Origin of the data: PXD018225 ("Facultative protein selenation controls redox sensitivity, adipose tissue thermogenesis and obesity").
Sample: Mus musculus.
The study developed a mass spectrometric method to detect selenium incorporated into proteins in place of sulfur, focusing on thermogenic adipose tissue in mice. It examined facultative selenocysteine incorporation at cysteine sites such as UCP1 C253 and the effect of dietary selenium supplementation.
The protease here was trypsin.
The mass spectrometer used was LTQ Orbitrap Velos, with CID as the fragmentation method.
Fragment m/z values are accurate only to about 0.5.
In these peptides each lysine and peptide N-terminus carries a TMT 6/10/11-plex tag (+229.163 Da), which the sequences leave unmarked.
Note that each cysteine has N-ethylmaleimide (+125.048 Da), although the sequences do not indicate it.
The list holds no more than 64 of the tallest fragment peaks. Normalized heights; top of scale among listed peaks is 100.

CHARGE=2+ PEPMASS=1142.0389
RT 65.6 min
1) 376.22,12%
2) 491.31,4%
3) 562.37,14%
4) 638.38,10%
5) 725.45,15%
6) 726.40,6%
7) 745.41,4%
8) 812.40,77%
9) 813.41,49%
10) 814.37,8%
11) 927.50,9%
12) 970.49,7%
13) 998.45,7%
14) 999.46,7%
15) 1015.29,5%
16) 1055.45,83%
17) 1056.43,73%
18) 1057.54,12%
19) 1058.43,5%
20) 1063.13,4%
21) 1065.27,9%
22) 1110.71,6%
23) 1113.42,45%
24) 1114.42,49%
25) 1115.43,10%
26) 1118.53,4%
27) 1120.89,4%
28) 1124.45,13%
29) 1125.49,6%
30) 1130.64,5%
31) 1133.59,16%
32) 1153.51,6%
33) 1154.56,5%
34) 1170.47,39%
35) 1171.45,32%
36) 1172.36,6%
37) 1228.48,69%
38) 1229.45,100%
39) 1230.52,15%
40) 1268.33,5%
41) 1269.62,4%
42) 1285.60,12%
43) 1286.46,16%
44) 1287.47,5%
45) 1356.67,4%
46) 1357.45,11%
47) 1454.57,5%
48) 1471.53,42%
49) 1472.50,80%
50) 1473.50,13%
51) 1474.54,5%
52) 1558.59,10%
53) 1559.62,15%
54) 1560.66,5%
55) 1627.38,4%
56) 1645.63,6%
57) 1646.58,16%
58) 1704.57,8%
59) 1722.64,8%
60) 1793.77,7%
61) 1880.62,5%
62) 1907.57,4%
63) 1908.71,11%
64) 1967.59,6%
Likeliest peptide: SSSFSSWDDGADSYWK - secure, 99%
Modified residues: only the fixed ones; Chemical formula: C97[13C]8H145N21[15N]2O34; Monoisotopic mass: 2282.0533 Da; Precursor error: +4.3 ppm; Explained intensity: 48%; Backbone bonds with an ion: 7 of 15; Taxon: Mus musculus; Precursor neutral mass: 2282.063 Da
Matched peaks: 376.22 [y1 or a2], 491.31 [b3], 562.37 [y2], 638.38 [b4], 725.45 [y3 or b5], 812.40 [y4], 813.41 [y4 isotope], 927.50 [y5], 970.49 [a7], 1055.45 [y7], 1113.42 [b8], 1153.51 [y8-17], 1154.56 [y8-17 isotope], 1170.47 [y8], 1171.45 [y8 isotope], 1228.48 [b9], 1285.60 [y9 or b10], 1356.67 [b11], 1471.53 [y10 or b12], 1558.59 [b13 or y11], 1645.63 [y12]